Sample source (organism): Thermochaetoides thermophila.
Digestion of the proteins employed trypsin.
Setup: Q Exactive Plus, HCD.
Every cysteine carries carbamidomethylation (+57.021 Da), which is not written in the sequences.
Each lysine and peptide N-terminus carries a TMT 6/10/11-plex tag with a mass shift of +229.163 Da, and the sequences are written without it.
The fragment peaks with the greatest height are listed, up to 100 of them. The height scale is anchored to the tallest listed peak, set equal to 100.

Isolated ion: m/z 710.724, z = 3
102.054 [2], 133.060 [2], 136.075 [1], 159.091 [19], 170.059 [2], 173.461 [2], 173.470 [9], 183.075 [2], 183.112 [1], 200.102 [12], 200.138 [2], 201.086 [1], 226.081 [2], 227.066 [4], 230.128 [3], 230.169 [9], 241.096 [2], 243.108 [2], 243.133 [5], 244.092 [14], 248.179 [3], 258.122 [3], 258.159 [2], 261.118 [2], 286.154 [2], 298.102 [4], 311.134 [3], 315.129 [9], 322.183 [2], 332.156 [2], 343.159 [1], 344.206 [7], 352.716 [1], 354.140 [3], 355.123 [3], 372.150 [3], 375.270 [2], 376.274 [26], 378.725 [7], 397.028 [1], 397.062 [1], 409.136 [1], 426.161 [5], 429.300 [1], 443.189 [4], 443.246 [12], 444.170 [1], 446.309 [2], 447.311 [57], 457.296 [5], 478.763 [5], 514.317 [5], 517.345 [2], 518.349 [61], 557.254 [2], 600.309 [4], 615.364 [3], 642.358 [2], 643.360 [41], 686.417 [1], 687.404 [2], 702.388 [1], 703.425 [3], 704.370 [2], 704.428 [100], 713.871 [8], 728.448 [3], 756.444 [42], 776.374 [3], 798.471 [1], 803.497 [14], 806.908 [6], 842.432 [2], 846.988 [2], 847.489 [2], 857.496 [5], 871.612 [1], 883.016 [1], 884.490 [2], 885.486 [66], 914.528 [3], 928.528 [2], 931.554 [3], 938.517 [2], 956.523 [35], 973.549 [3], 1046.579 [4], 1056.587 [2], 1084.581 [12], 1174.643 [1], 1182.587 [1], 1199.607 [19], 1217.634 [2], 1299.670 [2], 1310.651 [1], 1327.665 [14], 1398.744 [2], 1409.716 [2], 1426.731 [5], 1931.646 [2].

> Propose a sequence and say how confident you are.
NLGELEAQDQVWAAK 0.99

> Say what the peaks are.
102.05 is immonium E; 159.09 is immonium W; 183.08 is internal EA-18; 200.10 is internal AQ; 201.09 is internal EA; 230.13 is internal WA-28; 230.17 is intact tag; 243.13 is internal EL; 244.09 is internal QD; 258.12 is internal WA; 258.16 is internal VW-28; 286.15 is internal VW; 315.13 is internal AQD; 343.16 is internal DQV; 344.21 is y4-17^2; 352.72 is y4^2; 372.15 is internal QDQ; 376.27 is y1; 429.30 is a2; 443.19 is internal AQDQ; 444.17 is internal EAQD; 447.31 is y2; 457.30 is b2; 514.32 is b3; 518.35 is y3; 615.36 is a4; 643.36 is b4; 686.42 is y4-18; 687.40 is y4-17; 704.43 is y4; 728.45 is a5; 756.44 is b5; 803.50 is y5; 857.50 is a6; 885.49 is b6; 914.53 is y6-17; 928.53 is a7; 931.55 is y6; 938.52 is b7-18; 956.52 is b7; 1046.58 is y7; 1056.59 is a8; 1084.58 is b8; 1174.64 is y8; 1182.59 is b9-17; 1199.61 is b9; 1299.67 is a10; 1310.65 is b10-17; 1327.67 is b10; 1398.74 is a11; 1409.72 is b11-17; 1426.73 is b11

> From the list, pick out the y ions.
y1, y2, y3, y4, y5, y6, y7 and y8.

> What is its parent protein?
Probable dipeptidyl-aminopeptidase B (CTHT_0021920, G0S3Y9, Chaetomium thermophilum), residues 604 to 618.

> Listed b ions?
b2, b3, b4, b5, b6, b7, b8, b9, b10 and b11.

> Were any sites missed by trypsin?
Zero.